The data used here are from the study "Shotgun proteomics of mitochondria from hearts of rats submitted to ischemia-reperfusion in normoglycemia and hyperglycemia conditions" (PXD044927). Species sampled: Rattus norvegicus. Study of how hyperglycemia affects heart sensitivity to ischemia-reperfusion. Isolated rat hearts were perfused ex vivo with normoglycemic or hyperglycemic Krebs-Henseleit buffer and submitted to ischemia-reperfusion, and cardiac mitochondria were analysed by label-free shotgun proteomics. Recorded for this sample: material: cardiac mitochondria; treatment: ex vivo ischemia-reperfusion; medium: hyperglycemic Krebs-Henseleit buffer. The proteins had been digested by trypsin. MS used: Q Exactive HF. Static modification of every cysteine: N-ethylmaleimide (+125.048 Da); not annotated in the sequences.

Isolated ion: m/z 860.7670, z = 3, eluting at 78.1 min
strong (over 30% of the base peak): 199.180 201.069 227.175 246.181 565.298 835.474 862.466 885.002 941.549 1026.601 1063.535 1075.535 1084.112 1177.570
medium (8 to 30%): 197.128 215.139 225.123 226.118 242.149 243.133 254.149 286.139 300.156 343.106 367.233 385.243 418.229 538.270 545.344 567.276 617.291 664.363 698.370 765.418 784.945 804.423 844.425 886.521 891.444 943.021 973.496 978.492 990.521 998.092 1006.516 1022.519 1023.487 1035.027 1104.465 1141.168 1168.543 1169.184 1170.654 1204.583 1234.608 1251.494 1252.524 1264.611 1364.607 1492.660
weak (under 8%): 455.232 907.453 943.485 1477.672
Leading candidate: LLCGGGAAADRGYFIQPTVFGDVK, probability 0.99
PTMs: only the fixed ones
Calculated mass: 2579.2842 Da
Precursor error: -2.0 ppm
Intensity explained: 39%
Bonds covered: 12 of 23
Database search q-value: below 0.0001
Protein: Aldehyde dehydrogenase, mitochondrial (Aldh2, P11884)
Residues: 386-409
Neutral mass: 2579.279 Da
Stretches of unproven order: G6-F14, G21-D22, V23-K24
Peak identities:
mz,ion
199.180,a2
227.175,b2
246.181,y2
343.106,int(CGG)
418.229,y4
455.232,b3
565.298,y5
617.291,int(PTVFGD)
664.363,y6
698.370,y12-H2O^2
765.418,y7
862.466,y8
973.496,y9-NH3
990.521,y9
1006.516,y19^2
1035.027,y20^2
1063.535,y21^2
1177.570,y22^2
1477.672,b14